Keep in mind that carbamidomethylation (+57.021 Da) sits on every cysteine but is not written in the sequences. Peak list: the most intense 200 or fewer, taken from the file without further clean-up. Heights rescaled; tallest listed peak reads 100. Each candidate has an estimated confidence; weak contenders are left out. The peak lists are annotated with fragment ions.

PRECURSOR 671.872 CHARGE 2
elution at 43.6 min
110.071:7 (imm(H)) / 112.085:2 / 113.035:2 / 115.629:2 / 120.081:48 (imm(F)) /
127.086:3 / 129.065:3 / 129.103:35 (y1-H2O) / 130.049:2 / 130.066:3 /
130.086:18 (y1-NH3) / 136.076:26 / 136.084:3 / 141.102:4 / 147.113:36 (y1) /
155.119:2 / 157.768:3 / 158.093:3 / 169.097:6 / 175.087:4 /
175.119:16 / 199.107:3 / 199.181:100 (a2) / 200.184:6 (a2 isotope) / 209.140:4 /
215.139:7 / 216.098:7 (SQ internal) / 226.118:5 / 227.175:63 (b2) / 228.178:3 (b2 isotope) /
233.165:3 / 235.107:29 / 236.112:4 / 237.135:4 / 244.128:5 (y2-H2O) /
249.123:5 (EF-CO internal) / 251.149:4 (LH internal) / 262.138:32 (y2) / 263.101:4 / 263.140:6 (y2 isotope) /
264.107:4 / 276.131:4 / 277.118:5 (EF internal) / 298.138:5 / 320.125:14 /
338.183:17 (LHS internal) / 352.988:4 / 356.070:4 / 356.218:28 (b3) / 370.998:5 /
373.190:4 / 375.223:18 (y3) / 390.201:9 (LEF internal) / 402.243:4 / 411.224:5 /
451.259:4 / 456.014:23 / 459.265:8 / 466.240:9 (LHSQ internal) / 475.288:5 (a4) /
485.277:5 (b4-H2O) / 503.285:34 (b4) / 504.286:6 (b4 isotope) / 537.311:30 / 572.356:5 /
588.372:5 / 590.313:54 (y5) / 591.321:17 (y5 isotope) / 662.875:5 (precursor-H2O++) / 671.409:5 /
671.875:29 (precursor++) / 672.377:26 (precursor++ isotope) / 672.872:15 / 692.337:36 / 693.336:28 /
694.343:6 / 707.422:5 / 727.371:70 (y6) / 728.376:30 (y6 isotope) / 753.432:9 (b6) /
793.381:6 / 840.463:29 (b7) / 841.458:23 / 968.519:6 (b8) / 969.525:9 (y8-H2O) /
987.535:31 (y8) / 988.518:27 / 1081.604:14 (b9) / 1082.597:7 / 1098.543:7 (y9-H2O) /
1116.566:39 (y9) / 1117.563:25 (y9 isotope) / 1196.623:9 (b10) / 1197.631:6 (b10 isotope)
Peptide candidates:
#1 LLEFLHSQIDK 0.99
Modifications: none
Share of listed intensity explained: 68%
Backbone bonds with an ion: 9 of 10
Species: Homo sapiens
Observed mass: 1341.729 Da

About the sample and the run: Sample species: Homo sapiens. Fragmentation was done with HCD.